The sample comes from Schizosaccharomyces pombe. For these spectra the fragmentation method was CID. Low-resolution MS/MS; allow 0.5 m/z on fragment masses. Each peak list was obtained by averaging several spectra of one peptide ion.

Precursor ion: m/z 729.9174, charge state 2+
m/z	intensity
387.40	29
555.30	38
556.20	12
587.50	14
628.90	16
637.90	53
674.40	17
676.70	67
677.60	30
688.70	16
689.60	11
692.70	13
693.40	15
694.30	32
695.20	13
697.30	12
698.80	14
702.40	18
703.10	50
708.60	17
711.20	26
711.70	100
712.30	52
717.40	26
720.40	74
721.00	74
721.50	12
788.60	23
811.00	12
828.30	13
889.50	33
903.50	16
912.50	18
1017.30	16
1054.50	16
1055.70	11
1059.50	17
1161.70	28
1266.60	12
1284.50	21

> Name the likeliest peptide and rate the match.
* ALLGSQTNSSILVR 99%

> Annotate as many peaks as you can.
[(387.40, "y3"), (587.50, "y5"), (637.90, "y12++"), (674.40, "y6"), (694.30, "y13++"), (721.00, "prec-H2O++"), (788.60, "y7"), (889.50, "y8"), (1054.50, "b11-H2O"), (1055.70, "b11-H2O 13C"), (1161.70, "y11"), (1266.60, "b13-H2O")]

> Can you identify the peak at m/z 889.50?
What appears at m/z 889.50 is y8, namely the last 8 residues (TNSSILVR), charge 1+.

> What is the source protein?
Anaphase-promoting complex subunit 8 (cut23, O94556), residues 466 to 479.

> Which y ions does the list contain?
y3, y5, y6, y7, y8, y11, y12 and y13.